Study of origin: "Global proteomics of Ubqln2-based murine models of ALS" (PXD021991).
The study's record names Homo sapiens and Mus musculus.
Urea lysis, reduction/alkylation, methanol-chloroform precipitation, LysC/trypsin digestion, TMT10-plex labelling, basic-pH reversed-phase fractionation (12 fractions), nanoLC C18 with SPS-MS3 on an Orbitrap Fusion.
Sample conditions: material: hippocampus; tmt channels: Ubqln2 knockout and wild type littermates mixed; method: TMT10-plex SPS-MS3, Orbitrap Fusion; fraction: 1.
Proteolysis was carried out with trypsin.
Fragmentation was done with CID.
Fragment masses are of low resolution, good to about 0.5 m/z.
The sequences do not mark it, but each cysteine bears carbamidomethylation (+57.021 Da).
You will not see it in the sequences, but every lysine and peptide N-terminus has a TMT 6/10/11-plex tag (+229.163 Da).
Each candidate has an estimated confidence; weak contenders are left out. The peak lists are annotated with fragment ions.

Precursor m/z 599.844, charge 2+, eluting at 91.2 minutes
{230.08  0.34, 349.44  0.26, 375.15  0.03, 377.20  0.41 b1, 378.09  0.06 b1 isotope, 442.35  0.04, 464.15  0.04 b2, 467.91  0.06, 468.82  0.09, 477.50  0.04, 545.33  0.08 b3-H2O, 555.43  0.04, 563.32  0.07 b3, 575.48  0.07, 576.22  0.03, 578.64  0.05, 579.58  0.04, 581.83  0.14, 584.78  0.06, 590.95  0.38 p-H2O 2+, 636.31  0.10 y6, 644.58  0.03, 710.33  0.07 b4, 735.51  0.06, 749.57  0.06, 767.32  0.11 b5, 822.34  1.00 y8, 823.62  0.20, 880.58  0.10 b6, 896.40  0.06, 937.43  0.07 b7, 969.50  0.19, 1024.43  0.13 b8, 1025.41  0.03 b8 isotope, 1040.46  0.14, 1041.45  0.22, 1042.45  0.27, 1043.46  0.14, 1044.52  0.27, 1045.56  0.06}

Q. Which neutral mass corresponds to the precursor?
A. 1197.673 Da, calculated as (m/z − 1.00728) × 2.

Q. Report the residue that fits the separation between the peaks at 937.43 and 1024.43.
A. Gap 87.00: serine (S), residue mass 87.03.

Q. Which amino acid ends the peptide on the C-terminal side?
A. R, that is, arginine.

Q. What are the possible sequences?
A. FSVFGLGSR
Certainty: confident, 99%

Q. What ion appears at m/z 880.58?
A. m/z 880.58, ion b6, the first 6 residues (FSVFGL), charge 1+.